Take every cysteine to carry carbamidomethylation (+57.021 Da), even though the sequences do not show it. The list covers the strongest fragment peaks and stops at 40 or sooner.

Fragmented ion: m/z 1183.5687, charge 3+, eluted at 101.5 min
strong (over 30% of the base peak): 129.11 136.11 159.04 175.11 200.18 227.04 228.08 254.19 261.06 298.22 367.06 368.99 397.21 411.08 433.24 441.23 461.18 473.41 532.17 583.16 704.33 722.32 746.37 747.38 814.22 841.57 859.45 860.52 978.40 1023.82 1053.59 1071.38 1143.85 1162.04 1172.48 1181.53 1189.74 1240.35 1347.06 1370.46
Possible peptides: {"YPEAVADLPDTPIDDELDGDLLQYSSGTTGRPK": 0.90}
Theoretical neutral mass: 3547.6842 Da
Mass error: +0.0 ppm
Explained intensity: 27%
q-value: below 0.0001
Protein match: Fatty-acid-CoA ligase FadD4 (fadD4, I7G1G2)
Protein positions: 136-168
Organism: Mycolicibacterium smegmatis
Observed mass: 3547.684 Da
Residues the ladder does not order: Y1-P2, E3-A4, V5-D7, P9-T11, P12-D20, Y24-K33
Peak assignments:
  461.18 b4
  129.11 y1-H2O
  859.45 b8
  746.37 b7
  1172.48 b11
  136.11 imm Y
  1071.38 b10 or b20^2+
  1181.53 y11
  1053.59 y10
  704.33 y13^2+
  261.06 b2

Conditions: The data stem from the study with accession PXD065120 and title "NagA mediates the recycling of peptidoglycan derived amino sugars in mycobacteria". Sample origin: Mycolicibacterium smegmatis. Recorded for this sample: material: whole cells; medium: Middlebrook 7H9; time: mid-exponential phase (OD600 0.8); genotype: nagA deletion mutant. Proteolysis: trypsin. Note that the instrument was Orbitrap Fusion. MS2 resolution: low (0.5 m/z tolerance).